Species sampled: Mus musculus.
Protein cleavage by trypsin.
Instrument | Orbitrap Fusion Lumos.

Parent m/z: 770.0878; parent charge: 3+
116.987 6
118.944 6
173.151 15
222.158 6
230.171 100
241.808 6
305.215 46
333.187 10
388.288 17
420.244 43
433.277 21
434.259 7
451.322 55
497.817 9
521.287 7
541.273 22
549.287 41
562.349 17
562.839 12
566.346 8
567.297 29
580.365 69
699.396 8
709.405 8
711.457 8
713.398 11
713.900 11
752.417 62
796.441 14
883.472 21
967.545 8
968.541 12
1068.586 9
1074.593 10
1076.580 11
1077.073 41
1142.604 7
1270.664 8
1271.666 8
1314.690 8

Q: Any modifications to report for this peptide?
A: Yep: a TMTpro tag on the N-terminus, a TMTpro tag on K2 and a TMTpro tag on K12.

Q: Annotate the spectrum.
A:
- y1 +K[+304.2071], 451.322
- y2 +E, 580.365
- y3 +E, 709.405
- y4 +S, 796.441
- y5 +S, 883.472
- b1 +[+304.2071]-Q, 433.277
- b3++ +K[+304.2071]E, 497.817
- b7++, 713.398
- y2-H2O, 562.349
- y7-NH3++, 541.273
- tag ion, 305.215
- b7++ isotope, 713.900

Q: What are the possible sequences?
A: [+304.2071]-QK[+304.2071]EESSQSSEEK[+304.2071]
Probability: 99%

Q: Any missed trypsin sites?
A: 1 altogether: after K2.

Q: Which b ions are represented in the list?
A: b1, b3 and b7.

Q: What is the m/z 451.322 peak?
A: mz=451.322; ion=y1; description=the last residue (K), charge 1+

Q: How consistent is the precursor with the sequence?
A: The theoretical m/z is 770.0865, which gives an error of +1.7 ppm.